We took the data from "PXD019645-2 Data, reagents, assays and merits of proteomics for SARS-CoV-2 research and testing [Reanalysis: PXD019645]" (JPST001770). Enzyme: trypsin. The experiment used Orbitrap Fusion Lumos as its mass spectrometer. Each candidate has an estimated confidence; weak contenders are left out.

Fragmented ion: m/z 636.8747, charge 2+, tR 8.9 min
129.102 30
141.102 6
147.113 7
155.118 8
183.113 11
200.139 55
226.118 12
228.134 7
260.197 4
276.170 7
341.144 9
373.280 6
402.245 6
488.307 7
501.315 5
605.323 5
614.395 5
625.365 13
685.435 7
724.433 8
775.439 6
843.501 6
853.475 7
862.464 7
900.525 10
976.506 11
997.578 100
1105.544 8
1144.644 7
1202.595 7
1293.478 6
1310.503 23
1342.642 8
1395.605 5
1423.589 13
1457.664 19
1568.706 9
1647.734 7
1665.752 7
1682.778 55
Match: KFPGSAALVGAVR, 99%
Share of listed intensity explained: 29% | Order not fixed by the main ion series: S5-A6, G10-R13
Fragment assignments: 276.170 (b2), 402.245 (y4), 501.315 (y5), 614.395 (y6), 685.435 (y7), 843.501 (y9), 900.525 (y10), 997.578 (y11), 1144.644 (y12)
Looks chimeric with: NLPQDSNC[+57.0215]QEVHDLLK [z=3] - 147.113 (y1), 228.134 (b2), 260.197 (y2), 373.280 (y3), 488.307 (y4), 625.365 (y5), 724.433 (y6), 853.475 (y7), 1342.642 (y11), 1457.664 (y12), 1682.778 (y14)